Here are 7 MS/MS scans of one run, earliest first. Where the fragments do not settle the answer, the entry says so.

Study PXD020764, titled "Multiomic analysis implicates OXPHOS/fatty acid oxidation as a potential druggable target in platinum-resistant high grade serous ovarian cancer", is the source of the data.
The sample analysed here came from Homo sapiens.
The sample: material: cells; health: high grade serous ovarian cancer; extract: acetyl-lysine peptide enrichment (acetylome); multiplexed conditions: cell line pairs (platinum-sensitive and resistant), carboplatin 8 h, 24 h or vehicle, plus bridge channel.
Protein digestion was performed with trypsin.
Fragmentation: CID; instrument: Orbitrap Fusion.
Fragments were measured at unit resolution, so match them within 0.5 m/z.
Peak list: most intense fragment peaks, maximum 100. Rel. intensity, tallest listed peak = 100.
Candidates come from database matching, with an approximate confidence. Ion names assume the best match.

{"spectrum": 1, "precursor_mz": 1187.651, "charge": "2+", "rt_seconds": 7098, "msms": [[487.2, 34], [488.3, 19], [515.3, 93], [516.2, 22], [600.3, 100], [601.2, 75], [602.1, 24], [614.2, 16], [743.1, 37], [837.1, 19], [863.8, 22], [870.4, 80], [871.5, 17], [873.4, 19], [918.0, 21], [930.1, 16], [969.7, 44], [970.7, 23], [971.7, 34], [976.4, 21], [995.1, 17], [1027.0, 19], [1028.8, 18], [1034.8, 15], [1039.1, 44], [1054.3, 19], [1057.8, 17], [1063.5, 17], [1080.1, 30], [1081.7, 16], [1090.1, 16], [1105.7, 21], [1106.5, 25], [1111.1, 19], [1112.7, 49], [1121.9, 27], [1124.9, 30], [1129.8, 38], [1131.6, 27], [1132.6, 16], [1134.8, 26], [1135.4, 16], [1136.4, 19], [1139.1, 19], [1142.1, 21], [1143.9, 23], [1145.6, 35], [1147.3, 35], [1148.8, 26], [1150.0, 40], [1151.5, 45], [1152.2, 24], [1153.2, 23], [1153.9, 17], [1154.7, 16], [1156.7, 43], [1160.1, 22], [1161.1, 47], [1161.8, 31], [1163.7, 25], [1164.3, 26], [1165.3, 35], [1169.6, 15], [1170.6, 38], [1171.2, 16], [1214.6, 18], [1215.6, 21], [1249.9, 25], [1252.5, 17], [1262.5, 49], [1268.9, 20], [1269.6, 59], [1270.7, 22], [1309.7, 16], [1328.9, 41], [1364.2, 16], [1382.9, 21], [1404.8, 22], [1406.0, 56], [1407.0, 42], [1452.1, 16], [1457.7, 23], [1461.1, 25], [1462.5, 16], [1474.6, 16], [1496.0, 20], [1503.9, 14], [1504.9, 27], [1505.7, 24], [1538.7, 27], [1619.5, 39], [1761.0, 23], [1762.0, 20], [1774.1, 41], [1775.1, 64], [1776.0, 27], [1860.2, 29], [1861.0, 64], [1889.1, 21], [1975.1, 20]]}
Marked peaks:
* 600.3 = y5
* 1105.7 = y9
* 1404.8 = y12 +SLV
* 1503.9 = y13 +V
* 1761.0 = y15 +Q(deam)Q
* 1975.1 = y17 +DV
* 515.3 = b3 +(tmt)-GID
* 614.2 = b4 +V
* 1170.6 = b9
* 1269.6 = b10 +V
* 1382.9 = b11 +I
* 1775.1 = b14 +NYD
* 487.2 = y4 or a3
* 516.2 = b3 M+1
* 1270.7 = b10 M+1
* 1762.0 = y15 M+1
* 1776.0 = b14 M+1
Proposed peptide: (tmt)-GIDVQ(deam)QVSLVINYDLPTNR [fairly confident]; (tmt)-GIDVQQ(deam)VSLVINYDLPTNR [doubtful]
Same sequence; the site is what is uncertain.
Modifications: a TMT 6/10/11-plex tag on the N-terminus and deamidation on Q5

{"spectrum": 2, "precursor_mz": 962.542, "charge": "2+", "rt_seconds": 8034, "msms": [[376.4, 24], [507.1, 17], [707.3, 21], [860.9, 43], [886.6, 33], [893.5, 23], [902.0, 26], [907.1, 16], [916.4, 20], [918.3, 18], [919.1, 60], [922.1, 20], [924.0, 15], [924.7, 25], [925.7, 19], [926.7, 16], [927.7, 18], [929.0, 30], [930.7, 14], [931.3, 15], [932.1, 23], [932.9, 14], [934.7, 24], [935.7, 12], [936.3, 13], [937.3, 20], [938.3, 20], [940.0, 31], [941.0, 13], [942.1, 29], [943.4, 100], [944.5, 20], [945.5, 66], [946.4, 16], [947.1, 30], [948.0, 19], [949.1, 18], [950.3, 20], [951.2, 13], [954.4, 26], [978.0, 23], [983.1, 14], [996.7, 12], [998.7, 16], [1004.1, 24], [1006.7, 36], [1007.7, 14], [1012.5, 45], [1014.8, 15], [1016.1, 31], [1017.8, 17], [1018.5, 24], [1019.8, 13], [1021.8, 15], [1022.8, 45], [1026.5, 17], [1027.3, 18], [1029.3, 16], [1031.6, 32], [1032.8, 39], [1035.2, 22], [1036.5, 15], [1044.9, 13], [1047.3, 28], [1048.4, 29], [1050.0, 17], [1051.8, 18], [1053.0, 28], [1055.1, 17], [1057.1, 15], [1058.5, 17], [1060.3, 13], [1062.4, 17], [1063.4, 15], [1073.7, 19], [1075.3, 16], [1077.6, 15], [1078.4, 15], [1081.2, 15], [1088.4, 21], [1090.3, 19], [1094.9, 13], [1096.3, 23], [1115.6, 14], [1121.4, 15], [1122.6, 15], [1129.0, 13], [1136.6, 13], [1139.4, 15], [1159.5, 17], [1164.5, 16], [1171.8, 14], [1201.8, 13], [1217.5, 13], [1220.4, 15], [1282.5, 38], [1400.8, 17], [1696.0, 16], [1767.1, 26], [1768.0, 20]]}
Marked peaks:
* 376.4 = y1 +K(tmt)
* 507.1 = y2 +M
* 707.3 = y4 +SI
* 893.5 = y5 +W
* 1006.7 = y6 +L
* 1031.6 = b7
* 1217.5 = b8 +W
* 1400.8 = b10-NH3
* 1007.7 = y6 M+1
Proposed peptide: (tmt)-PNYSLNLWSIMK(tmt) [tentative]

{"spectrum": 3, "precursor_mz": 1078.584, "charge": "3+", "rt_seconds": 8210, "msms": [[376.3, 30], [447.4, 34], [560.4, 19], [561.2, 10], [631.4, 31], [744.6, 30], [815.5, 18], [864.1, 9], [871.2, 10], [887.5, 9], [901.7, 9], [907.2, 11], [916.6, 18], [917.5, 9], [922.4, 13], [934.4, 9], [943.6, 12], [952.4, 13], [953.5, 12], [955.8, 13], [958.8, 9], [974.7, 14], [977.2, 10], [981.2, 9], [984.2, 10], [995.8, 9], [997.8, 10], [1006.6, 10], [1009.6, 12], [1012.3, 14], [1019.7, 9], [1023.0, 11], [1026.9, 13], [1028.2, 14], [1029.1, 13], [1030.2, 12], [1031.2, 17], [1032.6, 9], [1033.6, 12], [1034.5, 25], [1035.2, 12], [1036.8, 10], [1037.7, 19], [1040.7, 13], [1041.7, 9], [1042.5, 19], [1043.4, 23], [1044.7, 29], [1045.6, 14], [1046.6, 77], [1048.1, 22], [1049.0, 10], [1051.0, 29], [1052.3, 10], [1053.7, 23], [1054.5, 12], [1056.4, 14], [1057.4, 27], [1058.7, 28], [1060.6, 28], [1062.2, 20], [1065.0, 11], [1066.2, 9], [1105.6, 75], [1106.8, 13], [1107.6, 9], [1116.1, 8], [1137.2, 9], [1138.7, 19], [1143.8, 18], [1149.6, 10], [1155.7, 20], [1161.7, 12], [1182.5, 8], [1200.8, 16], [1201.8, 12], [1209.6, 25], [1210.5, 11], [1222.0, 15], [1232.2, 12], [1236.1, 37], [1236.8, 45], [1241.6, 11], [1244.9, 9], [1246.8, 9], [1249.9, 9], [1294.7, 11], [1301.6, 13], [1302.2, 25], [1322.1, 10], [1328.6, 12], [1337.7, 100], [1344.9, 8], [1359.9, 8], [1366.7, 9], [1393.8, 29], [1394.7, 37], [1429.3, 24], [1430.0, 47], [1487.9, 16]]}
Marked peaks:
* 376.3 = y1 +K(tmt)
* 447.4 = y2 +A
* 560.4 = y3 +L
* 631.4 = y4 +A
* 744.6 = y5 +L
* 916.6 = y7 +TA
* 1044.7 = y8 +Q
* 1143.8 = y9 +V
* 887.5 = b6
* 1034.5 = b7 +F
* 1105.6 = b8 +A
* 1487.9 = b12
* 1209.6 = b20++
* 1393.8 = b24++
* 1429.3 = b25++ +A
* 1236.1 = b21-H2O++
* 917.5 = y7 M+1
Proposed peptide: (tmt)-LGNNC(cam)VFAPADVTSEK(ac)DVQTALALAK(tmt) selected as M+1 [confident]
Modifications: a TMT 6/10/11-plex tag on the N-terminus, carbamidomethylation on C5, acetylation on K16 and a TMT 6/10/11-plex tag on K26

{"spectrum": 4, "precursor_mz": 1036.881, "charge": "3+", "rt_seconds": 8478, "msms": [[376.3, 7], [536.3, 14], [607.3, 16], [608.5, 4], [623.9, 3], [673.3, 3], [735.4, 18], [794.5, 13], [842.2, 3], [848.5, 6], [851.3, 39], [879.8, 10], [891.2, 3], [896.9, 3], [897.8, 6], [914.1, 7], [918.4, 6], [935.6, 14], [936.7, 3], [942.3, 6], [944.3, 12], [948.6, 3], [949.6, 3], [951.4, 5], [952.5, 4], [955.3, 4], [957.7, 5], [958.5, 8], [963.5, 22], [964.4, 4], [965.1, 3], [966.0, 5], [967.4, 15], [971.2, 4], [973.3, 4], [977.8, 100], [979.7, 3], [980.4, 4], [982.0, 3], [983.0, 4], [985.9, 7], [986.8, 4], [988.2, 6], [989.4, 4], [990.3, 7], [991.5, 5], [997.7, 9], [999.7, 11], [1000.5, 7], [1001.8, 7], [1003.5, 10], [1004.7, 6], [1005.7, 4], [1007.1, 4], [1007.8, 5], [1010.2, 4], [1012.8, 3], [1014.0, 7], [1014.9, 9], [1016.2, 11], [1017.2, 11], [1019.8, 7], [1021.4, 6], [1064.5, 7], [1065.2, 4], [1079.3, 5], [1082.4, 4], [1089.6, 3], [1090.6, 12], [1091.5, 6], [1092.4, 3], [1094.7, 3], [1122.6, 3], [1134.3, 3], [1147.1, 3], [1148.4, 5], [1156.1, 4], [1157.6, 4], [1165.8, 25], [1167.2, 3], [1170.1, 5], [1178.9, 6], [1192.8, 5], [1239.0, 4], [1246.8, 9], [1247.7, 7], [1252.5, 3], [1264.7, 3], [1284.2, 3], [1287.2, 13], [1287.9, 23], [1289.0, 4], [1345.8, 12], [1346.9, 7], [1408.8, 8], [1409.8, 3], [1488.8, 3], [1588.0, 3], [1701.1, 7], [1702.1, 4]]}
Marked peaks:
* 376.3 = y1 +K(tmt)
* 536.3 = y2 +C(cam)
* 607.3 = y3 +A
* 735.4 = y4 +Q
* 848.5 = y5 +I
* 935.6 = y6 +S
* 1165.8 = y8 +TE
* 1264.7 = y9 +V
* 1408.8 = y11 +GS
* 1246.8 = y9-H2O
* 963.5 = b15-H2O++ or b15-NH3++
* 936.7 = y6 M+1
* 1409.8 = y11 M+1
Proposed peptide: (tmt)-AC(cam)N(deam)C(cam)LLLK(ac)VNQIGSVTESIQAC(cam)K(tmt) selected as M+1 [tentative]; (tmt)-AC(cam)NC(cam)LLLK(ac)VN(deam)QIGSVTESIQAC(cam)K(tmt) selected as M+1 [doubtful]; (tmt)-AC(cam)NC(cam)LLLK(ac)VNQ(deam)IGSVTESIQAC(cam)K(tmt) selected as M+1 [doubtful]

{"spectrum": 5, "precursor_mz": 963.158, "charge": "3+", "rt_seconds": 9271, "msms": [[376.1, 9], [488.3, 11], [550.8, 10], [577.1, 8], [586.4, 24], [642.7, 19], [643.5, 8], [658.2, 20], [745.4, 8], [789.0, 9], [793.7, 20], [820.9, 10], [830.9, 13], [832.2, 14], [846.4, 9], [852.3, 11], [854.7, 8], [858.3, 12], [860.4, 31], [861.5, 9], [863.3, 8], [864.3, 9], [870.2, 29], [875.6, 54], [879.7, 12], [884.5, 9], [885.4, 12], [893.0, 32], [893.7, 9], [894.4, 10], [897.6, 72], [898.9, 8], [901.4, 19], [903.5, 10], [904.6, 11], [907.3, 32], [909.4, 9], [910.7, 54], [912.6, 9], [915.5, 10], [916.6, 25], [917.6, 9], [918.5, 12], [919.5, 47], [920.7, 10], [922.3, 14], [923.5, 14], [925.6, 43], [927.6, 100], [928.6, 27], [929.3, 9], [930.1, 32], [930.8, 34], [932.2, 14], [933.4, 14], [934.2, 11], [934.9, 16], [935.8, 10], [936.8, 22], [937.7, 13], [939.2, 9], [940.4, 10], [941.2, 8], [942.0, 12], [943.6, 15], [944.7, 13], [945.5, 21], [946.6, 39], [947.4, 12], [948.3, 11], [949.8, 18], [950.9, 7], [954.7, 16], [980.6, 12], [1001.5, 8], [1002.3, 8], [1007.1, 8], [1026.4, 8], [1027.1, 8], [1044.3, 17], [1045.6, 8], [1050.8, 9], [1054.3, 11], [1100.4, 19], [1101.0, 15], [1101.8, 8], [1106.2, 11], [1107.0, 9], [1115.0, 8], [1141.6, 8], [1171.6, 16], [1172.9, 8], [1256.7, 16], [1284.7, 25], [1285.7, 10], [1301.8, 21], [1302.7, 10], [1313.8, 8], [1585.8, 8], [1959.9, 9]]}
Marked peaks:
* 488.3 = y4
* 927.6 = y8
* 1141.6 = y10 +DV
* 1301.8 = y11 +C(cam)
* 894.4 = y16++
* 943.6 = y17++ +V
* 854.7 = b6
* 1001.5 = b7 +F
* 1171.6 = b9 +VA
* 1585.8 = b13
* 930.8 = b15++ +C(cam)D
* 1959.9 = b16 +V
* 980.6 = b16++
* 1115.0 = b19++ +PTA
* 1106.2 = b19-H2O++
* 1256.7 = b21++ or a10
* 1284.7 = b10 or y11-NH3
* 928.6 = y8 M+1
* 1302.7 = y11 M+1
Proposed peptide: (tmt)-MSSFGDFVALSDVC(cam)DVPTAK(ac)IISR selected as M+1 [confident]
Modifications: a TMT 6/10/11-plex tag on the N-terminus, carbamidomethylation on C14 and acetylation on K20

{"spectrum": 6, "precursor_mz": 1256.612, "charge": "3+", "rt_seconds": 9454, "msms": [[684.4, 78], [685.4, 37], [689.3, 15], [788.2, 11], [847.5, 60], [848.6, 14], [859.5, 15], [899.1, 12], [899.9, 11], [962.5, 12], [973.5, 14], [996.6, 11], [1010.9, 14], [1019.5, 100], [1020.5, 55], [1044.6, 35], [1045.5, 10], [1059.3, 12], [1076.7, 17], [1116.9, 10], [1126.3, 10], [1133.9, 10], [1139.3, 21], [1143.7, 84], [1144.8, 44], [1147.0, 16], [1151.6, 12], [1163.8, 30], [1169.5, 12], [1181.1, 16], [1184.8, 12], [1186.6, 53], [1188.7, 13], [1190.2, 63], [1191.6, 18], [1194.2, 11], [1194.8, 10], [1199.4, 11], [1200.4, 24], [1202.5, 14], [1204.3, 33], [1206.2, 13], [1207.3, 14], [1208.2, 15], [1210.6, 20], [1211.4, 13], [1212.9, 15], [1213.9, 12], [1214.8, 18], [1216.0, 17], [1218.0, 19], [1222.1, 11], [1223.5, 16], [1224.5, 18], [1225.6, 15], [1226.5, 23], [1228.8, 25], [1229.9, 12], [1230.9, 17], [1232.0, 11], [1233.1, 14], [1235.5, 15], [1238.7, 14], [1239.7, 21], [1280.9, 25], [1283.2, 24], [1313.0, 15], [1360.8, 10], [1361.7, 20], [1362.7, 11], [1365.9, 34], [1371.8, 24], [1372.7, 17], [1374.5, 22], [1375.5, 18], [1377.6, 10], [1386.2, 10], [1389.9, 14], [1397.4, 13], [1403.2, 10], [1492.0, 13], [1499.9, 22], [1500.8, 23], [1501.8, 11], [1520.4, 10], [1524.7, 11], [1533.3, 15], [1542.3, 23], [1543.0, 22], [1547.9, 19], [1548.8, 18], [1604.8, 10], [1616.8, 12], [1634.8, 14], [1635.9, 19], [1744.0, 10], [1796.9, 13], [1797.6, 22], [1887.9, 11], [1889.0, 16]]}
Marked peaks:
* 684.4 = y6
* 847.5 = y7 +Y
* 962.5 = y8 +D
* 1019.5 = y9 +G
* 1547.9 = y14
* 1634.8 = y15 +S
* 996.6 = y18++ +IML
* 1076.7 = y19++ +C(cam)
* 1397.4 = y26++
* 689.3 = b5
* 859.5 = b7 +VA
* 973.5 = b8 +N
* 1044.6 = b9 +A
* 1143.7 = b10 +V
* 1371.8 = b12 +LD
* 1499.9 = b14 +GA
* 1887.9 = b17 +DC(cam)I
* 1374.5 = b25++
* 1616.8 = y15-H2O
* 1238.7 = b11-H2O
* 1239.7 = b11-NH3
* 1361.7 = y12 or y25++
* 685.4 = y6 M+1
* 848.6 = y7 M+1
* 1020.5 = y9 M+1
* 1045.5 = b9 M+1
* 1144.8 = b10 M+1
* 1372.7 = b12 M+1
* 1500.8 = b14 M+1
* 1548.8 = y14 M+1
* 1889.0 = b17 M+1
Proposed peptide: (tmt)-AEGSDVANAVLDGADC(cam)IMLSGETAK(ac)GDYPLEAVR selected as M+2 [fairly confident]; (tmt)-AEGSDVAN(deam)AVLDGADC(cam)IMLSGETAK(ac)GDYPLEAVR selected as M+1 [doubtful]
The extra dalton could be deamidation or an isotope peak.
Modifications: a TMT 6/10/11-plex tag on the N-terminus, carbamidomethylation on C16 and acetylation on K25

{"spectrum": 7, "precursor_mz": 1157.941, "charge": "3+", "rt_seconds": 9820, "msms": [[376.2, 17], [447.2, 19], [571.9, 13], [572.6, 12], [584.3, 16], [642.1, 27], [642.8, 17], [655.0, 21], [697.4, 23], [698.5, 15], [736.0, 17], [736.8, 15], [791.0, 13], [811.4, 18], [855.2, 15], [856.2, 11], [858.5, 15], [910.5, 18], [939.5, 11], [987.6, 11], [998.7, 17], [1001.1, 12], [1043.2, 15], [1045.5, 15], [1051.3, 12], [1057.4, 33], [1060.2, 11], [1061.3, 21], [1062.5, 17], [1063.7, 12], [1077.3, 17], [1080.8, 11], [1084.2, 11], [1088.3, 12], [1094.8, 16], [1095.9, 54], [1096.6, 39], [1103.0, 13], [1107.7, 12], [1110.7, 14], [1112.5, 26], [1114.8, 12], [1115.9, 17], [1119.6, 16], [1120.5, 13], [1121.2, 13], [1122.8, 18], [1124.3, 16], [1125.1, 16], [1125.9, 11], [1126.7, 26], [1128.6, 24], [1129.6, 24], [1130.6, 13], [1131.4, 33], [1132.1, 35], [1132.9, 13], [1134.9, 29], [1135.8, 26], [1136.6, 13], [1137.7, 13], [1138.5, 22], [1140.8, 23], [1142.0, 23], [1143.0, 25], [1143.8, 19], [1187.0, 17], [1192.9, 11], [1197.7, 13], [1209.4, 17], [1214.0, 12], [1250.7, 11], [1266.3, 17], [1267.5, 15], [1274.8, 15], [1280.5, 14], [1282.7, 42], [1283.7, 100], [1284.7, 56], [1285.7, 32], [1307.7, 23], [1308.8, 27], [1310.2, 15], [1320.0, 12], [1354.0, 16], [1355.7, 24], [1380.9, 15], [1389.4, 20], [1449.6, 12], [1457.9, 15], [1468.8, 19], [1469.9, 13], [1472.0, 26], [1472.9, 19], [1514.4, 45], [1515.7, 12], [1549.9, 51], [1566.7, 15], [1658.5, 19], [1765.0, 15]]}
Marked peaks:
* 376.2 = y1 +K(tmt)
* 447.2 = y2 +A
* 1057.4 = y7
* 1283.7 = y9 +PE
* 584.3 = b4
* 811.4 = b6 +LN
* 1307.7 = b10
* 910.5 = y6-H2O
* 697.4 = y4 or b5
* 1284.7 = y9 M+1
Proposed peptide: (tmt)-LGLALNYSVFYYEIQNAPEQ(deam)AC(cam)HLAK(tmt) [doubtful]; (tmt)-LGLALNYSVFYYEIQN(deam)APEQAC(cam)HLAK(tmt) [doubtful]; (tmt)-LGLALN(deam)YSVFYYEIQNAPEQAC(cam)HLAK(tmt) [doubtful]
Same sequence; the site is what is uncertain.